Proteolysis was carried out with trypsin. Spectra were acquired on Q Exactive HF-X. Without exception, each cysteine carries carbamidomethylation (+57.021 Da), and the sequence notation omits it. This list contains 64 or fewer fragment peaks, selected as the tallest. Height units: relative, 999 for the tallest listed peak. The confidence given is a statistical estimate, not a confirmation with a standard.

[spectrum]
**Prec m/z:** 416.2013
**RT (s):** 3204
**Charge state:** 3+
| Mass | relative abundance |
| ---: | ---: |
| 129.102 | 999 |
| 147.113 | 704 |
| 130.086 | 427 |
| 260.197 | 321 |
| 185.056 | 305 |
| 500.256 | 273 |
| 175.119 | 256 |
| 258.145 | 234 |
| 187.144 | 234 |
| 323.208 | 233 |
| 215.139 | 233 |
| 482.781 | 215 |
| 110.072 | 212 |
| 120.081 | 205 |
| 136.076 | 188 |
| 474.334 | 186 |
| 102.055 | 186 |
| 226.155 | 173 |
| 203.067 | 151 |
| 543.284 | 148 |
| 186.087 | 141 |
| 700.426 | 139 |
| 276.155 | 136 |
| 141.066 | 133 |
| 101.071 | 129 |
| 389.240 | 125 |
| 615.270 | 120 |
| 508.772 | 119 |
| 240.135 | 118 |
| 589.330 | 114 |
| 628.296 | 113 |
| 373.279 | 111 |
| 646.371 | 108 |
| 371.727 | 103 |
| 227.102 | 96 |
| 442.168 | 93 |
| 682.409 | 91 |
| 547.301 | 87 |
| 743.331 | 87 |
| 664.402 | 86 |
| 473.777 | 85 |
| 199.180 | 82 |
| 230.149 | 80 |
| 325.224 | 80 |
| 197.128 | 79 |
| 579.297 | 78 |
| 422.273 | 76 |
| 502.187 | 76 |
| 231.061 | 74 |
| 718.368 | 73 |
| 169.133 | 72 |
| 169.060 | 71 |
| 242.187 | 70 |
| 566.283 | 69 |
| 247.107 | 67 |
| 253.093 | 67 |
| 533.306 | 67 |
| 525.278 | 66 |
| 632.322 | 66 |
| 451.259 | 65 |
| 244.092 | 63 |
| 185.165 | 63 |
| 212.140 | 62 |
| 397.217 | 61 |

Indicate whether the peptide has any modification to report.
No, there is none to report.

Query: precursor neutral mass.
1245.582 Da, which is the difference m/z − 1.00728 multiplied by 3.

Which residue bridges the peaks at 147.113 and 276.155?
The interval measures 129.042 and matches glutamate (E), residue mass 129.043.

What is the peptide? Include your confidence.
DDDRIDQLEK
Confidence in the match: near certain

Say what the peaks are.
129.102 -> y1-H2O | 147.113 -> y1 | 130.086 -> y1-NH3 | 500.256 -> y8-NH3(2+) | 258.145 -> y2-H2O | 102.055 -> immonium E | 203.067 -> a2 | 276.155 -> y2 | 101.071 -> immonium Q | 389.240 -> y3 | 615.270 -> b5 | 508.772 -> y8(2+) | 502.187 -> b4 | 231.061 -> b2 | 566.283 -> y9(2+) | 632.322 -> y5 | 451.259 -> y7(2+)